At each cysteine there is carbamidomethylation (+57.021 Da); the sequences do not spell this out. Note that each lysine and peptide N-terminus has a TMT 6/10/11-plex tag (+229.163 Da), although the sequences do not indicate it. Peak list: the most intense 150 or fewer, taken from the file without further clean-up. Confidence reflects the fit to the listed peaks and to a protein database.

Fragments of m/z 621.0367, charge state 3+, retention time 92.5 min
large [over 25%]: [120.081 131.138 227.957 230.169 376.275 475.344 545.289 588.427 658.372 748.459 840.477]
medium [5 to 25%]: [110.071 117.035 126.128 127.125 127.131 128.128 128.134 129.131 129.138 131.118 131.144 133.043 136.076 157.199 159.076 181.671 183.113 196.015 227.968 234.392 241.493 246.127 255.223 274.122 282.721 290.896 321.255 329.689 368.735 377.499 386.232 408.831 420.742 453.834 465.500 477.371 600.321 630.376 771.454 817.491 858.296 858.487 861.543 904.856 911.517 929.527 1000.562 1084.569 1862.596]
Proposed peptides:
  NSNILSAALCLVK: 99%
PTMs: only the fixed ones; Molecular formula: C76[13C]8H147N19[15N]2O23S; Theoretical neutral mass: 1860.0908 Da; Precursor error: -1.4 ppm; Share of listed intensity explained: 74%; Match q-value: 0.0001; Precursor neutral mass: 1860.088 Da
Labelled peaks:
376.275: y1
475.344: y2
588.427: y3
748.459: y4
861.543: y5
545.289: b3
658.372: b4
771.454: b5
858.487: b6
929.527: b7
1000.562: b8
840.477: b6-H2O
911.517: b7-H2O
630.376: a4
159.076: int. SA
246.127: int. LC-CO
274.122: int. LC
133.043: imm(C(cam))
230.169: whole tag
126.128: reporter ion
127.125: reporter ion
127.131: reporter ion
128.128: reporter ion
128.134: reporter ion
129.131: reporter ion
129.138: reporter ion
131.138: reporter ion
131.144: reporter ion

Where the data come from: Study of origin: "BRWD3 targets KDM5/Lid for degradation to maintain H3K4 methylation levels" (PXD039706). Sample species: Drosophila melanogaster. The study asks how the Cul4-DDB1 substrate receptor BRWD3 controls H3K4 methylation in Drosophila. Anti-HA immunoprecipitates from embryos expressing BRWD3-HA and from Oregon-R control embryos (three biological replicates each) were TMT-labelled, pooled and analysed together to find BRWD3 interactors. Experimental condition: material: embryos; time: 18-24 h after egg laying; extract: anti-HA immunoprecipitation; mixed conditions: BRWD3-HA IP and Oregon-R control IP, 3 replicates each. Peptides were generated by digestion with trypsin. Instrument: Orbitrap Fusion, HCD.